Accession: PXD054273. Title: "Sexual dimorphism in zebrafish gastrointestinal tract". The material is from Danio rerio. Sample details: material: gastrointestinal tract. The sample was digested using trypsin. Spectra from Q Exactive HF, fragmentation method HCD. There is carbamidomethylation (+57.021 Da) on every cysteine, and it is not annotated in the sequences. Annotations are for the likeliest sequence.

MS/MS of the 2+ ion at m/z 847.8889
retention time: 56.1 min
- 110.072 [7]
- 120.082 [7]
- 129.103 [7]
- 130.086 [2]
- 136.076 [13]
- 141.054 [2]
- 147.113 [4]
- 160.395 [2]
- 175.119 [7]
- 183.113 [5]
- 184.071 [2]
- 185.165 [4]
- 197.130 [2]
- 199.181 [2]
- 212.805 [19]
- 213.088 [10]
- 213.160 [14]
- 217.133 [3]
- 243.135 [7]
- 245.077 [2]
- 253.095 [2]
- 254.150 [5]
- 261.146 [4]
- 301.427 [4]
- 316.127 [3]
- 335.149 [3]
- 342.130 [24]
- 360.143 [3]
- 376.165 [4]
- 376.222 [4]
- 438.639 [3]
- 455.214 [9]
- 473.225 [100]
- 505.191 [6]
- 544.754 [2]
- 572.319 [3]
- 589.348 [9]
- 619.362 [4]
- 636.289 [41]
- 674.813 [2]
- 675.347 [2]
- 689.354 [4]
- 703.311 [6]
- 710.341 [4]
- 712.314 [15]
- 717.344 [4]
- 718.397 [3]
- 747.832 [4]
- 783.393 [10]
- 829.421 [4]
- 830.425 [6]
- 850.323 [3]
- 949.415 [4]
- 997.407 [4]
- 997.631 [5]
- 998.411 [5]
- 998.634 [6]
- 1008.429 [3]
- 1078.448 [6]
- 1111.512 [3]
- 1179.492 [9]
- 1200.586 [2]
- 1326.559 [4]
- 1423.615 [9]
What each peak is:
120.08: F immonium
175.12: y1
183.11: b2-H2O
254.15: b3-H2O
335.15: y2
703.31: y11-H2O++
712.31: y11++
747.83: y12++
949.42: y7
1078.45: y8
1179.49: y9
1326.56: y10
1423.62: y11
Top candidate: ISAPFTEEENELCR
P(correct): 99%
Mods: only the fixed ones
Calculated monoisotopic mass: 1693.7618 Da
Precursor mass error: +0.9 ppm
Matched intensity: 18%
Bonds covered: 8 of 13
Protein: Uncharacterized protein ces2b (ces2b, A0A8M9PZ17)
Species: Danio rerio
Measured neutral mass: 1693.763 Da